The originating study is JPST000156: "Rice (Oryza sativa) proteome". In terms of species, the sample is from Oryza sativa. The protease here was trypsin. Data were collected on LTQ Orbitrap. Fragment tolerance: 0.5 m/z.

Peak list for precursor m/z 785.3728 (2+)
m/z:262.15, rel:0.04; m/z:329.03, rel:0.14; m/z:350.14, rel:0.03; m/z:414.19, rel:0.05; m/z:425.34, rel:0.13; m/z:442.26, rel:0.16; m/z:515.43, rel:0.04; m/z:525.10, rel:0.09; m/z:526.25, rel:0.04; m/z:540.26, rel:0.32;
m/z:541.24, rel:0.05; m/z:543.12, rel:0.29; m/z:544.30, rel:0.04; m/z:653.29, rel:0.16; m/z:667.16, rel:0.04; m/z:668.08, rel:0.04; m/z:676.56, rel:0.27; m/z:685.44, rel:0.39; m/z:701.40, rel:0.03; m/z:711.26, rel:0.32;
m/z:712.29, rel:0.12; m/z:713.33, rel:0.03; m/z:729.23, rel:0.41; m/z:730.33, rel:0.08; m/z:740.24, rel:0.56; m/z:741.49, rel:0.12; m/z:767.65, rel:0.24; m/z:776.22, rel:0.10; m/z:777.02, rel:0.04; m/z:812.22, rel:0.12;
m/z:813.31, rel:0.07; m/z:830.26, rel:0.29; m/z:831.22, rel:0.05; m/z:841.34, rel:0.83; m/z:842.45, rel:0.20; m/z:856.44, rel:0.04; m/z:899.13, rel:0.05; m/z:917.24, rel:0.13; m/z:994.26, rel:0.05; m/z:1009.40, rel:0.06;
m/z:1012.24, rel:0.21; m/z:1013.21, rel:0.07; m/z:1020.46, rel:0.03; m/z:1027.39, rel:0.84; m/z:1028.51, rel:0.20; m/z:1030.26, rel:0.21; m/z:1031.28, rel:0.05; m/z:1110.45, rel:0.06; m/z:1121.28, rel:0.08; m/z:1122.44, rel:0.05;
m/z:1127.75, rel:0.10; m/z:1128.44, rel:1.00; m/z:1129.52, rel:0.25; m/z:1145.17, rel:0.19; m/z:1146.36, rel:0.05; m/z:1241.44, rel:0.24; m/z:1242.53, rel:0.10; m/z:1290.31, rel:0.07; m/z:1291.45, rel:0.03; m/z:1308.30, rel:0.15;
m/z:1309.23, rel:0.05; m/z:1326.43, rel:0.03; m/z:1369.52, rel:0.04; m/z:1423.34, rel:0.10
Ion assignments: 262.15 -> y2 +DK | 540.26 -> y4 +DY | 653.29 -> y5 +L | 740.24 -> y6 +S | 841.34 -> y7 +T | 1027.39 -> y8 +W | 1128.44 -> y9 +T | 1241.44 -> y10 +I | 1369.52 -> y11 +Q | 685.44 -> y11++ | 329.03 -> b3 +AEQ | 442.26 -> b4 +I | 543.12 -> b5 +T | 729.23 -> b6 +W | 830.26 -> b7 +T | 917.24 -> b8 +S | 1030.26 -> b9 +L | 1308.30 -> b11 +DY | 1423.34 -> b12 +D | 1009.40 -> y8-H2O | 1110.45 -> y9-H2O | 525.10 -> b5-H2O | 711.26 -> b6-H2O | 812.22 -> b7-H2O | 1012.24 -> b9-H2O | 414.19 -> a4 | 701.40 -> a6 | 425.34 -> y3 or b4-NH3 | 776.22 -> prec-H2O++ | 541.24 -> y4 isotope | 544.30 -> b5 isotope | 730.33 -> b6 isotope | 831.22 -> b7 isotope | 842.45 -> y7 isotope | 1013.21 -> b9-H2O isotope | 1028.51 -> y8 isotope | 1031.28 -> b9 isotope | 1129.52 -> y9 isotope | 1242.53 -> y10 isotope | 1309.23 -> b11 isotope
Best candidate: AEQITWTSLDYDK, 99%
Modifications: none | Elemental formula: C70H104N16O25 | Theoretical neutral mass: 1568.7359 Da | Matched intensity: 82% | Protein match: Protein SGT1 homolog (SGT1, Q0JL44) | Organism: Oryza sativa | Order not fixed by the main ion series: A1-E2, D10-Y11